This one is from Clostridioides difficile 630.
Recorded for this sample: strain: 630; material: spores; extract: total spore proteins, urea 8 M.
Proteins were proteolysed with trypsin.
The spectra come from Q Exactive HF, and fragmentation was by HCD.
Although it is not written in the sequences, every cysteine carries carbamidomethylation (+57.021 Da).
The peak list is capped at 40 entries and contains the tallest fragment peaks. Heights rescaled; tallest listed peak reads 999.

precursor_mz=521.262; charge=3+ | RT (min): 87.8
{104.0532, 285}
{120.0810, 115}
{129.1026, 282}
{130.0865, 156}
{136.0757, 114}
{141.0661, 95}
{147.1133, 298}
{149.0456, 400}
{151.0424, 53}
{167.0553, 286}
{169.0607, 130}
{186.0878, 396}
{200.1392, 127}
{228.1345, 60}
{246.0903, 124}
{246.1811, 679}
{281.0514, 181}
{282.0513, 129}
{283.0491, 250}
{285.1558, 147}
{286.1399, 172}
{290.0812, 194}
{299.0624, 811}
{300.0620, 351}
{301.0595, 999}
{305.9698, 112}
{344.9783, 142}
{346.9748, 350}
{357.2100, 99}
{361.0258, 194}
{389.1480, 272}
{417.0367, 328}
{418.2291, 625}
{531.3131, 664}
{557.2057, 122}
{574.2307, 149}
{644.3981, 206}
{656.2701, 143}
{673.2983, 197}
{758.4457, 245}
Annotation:
- y(1), 147.1133
- y(2), 246.1811
- y(4), 418.2291
- y(5), 531.3131
- y(6), 644.3981
- y(7), 758.4457
- b(2), 186.0878
- b(3), 285.1558
- b(5), 574.2307
- b(6), 673.2983
- y(1)-H2O, 129.1026
- y(1)-NH3, 130.0865
- b(2)-NH3, 169.0607
- b(5)-NH3, 557.2057
- b(6)-NH3, 656.2701
- internal NL-CO, 200.1392
- internal NL, 228.1345
- internal MN, 246.0903
- internal IGD, 286.1399
- internal CE, 290.0812
- internal VCE, 389.1480
- immonium M, 104.0532
Putative IDs:
1) ANVCEVMNLIGDVK (prob. 0.99)
Mods: only the fixed ones | Elemental formula: C65H112N18O22S2 | Monoisotopic mass: 1560.7640 Da | Backbone bonds with an ion: 10 of 13 | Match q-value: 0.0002 | Protein: Ribose-phosphate pyrophosphokinase (prs, Q181B3) | Protein positions: 203-216 | Organism: Clostridioides difficile | Observed mass: 1560.764 Da | Residues the ladder does not order: A1-N2, C4-E5, G11-D12